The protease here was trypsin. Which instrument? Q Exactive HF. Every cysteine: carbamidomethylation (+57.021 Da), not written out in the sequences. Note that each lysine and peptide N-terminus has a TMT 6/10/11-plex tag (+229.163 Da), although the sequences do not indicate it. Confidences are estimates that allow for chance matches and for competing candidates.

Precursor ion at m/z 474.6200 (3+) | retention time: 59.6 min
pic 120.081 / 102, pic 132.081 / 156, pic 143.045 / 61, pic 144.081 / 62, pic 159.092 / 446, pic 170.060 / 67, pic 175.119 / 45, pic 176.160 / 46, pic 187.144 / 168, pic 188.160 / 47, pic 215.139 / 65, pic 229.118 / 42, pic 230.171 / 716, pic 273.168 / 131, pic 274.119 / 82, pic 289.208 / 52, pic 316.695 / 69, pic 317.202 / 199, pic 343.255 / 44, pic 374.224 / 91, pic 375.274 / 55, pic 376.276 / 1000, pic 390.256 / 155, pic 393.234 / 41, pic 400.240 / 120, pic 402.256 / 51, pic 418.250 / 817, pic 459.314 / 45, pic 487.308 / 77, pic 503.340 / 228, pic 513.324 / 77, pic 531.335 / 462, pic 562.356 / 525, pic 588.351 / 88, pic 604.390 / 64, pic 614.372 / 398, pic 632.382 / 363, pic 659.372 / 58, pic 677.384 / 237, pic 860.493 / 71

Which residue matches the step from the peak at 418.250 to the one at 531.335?
For a gap of 113.085, the match is leucine or isoleucine (L/I), with residue mass 113.084.

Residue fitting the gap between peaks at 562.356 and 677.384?
The peaks are 115.028 apart, matching aspartate (D) with residue mass 115.027.

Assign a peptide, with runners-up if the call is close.
STITLDWK
Match probability: 0.99

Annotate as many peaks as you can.
imm W at 159.09; int. TI-CO at 187.14; int. TI at 215.14; int. LD at 229.12; cleaved tag at 230.17; y2-NH3^2+ at 273.17; a1 at 289.21; b1 at 317.20; y1 at 376.28; a2 at 390.26; b2-H2O at 400.24; b2 at 418.25; a3 at 503.34; b3-H2O at 513.32; b3 at 531.34; y2 at 562.36; a4 at 604.39; b4-H2O at 614.37; b4 at 632.38; y3-H2O at 659.37; y3 at 677.38; b6 at 860.49

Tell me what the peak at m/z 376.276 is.
Peak at m/z 376.276, assigned y1: the last residue (K), charge 1+.

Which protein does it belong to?
Titin (Ttn, A2ASS6), residues 17098 to 17105.

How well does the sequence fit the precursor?
The m/z calculates to 474.6183, so the error is +3.5 ppm.